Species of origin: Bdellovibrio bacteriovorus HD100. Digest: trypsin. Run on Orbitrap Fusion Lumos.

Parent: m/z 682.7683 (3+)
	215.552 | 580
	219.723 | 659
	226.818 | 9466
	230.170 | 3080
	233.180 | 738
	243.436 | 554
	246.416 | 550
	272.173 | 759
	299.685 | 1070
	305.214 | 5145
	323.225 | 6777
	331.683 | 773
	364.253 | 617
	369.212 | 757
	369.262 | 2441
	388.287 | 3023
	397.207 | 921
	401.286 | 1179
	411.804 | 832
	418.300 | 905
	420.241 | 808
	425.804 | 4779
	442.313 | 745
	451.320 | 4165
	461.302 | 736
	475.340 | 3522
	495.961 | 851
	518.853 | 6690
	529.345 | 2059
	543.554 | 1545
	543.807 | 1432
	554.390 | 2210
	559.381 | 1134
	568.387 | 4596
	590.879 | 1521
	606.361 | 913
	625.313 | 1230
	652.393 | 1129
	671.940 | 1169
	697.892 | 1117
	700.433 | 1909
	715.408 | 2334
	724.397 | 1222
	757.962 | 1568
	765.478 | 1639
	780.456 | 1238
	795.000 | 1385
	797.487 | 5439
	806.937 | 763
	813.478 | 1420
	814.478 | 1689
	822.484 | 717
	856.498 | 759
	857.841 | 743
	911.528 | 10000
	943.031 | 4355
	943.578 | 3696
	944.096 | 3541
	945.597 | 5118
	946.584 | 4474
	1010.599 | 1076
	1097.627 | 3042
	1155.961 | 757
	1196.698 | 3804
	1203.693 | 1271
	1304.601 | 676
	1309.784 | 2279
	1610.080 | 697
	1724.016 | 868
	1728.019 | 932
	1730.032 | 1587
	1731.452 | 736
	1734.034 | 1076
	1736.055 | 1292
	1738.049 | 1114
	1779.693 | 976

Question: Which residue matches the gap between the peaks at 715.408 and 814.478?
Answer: The difference is 99.070, which corresponds to valine (V), residue mass 99.068.

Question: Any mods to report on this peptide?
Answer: Yes, the peptide has a TMTpro tag on the N-terminus and a TMTpro tag on K1.

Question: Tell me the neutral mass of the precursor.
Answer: 2045.283 Da, the result of (m/z minus 1.00728) times 3.

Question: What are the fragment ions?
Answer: 529.345 [y5] | 715.408 [y7 +GE] | 814.478 [y8 +V] | 911.528 [y9 +P] | 1010.599 [y10 +V] | 1097.627 [y11 +S] | 1196.698 [y12 +V] | 1309.784 [y13 +I] | 369.262 [b1²⁺ +[TMTpro]-K[TMTpro]] | 425.804 [b2²⁺ +I] | 475.340 [b3²⁺ +V] | 518.853 [b4²⁺ +S] | 568.387 [b5²⁺ +V] | 795.000 [b10²⁺] | 559.381 [b5-H2O²⁺] | 305.214 [whole tag]

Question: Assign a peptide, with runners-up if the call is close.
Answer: [TMTpro]-K[TMTpro]IVSVPVGEALLGR (99%)